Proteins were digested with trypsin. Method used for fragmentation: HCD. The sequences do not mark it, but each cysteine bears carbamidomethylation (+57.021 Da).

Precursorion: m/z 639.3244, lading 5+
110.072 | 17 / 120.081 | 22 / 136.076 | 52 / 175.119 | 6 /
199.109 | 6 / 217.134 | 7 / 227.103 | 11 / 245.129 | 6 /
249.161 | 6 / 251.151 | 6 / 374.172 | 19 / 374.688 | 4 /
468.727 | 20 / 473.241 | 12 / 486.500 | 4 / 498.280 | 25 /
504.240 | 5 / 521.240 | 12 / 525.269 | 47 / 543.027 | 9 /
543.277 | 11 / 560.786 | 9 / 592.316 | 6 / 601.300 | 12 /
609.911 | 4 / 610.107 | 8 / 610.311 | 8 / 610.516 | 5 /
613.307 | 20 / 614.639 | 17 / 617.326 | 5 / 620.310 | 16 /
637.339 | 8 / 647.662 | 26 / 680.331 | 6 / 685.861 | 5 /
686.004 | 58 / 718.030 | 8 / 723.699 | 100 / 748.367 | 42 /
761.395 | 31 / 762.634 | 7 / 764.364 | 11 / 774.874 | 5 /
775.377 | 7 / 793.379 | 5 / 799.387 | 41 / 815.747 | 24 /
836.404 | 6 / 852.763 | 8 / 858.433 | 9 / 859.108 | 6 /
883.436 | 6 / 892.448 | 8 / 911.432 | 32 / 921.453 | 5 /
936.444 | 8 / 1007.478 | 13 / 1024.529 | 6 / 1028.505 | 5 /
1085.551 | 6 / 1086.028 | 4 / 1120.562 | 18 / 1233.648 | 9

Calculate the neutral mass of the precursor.
It comes to 3191.586 Da, via (m/z − 1.00728) × 5.

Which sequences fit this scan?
{"FPEFVQYLLDVHRPVGMDIHWDHVSR": 0.95}

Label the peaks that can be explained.
y18^3 = 723.699; y17^3 = 686.004; imm(Y) = 136.076; y8^2 = 525.269; b6 = 748.367; y6 = 799.387; b7 = 911.432; y19^3 = 761.395; y16^3 = 647.662; y4 = 498.280; y20^3 = 815.747; imm(F) = 120.081; y7^2 = 468.727; y5 = 613.307; b3 = 374.172; y15^3 = 614.639; imm(H) = 110.072; b5 = 620.310; b4 = 521.240; internal PEFV = 473.241; internal PEFVQ = 601.300; internal PEFVQY = 764.364; internal PE = 227.103; y21^3 = 858.433; y25^5+2i = 610.311; y7 = 936.444; y25^5+i = 610.107; a2 = 217.134; y13^2+i = 775.377; b2 = 245.129; internal IH = 251.151; a5 = 592.316; internal PE-28 = 199.109; y1 = 175.119; a7 = 883.436; y13^2 = 774.874; y15^2 = 921.453; y17^2 = 1028.505; y25^5+3i = 610.516; y25^5 = 609.911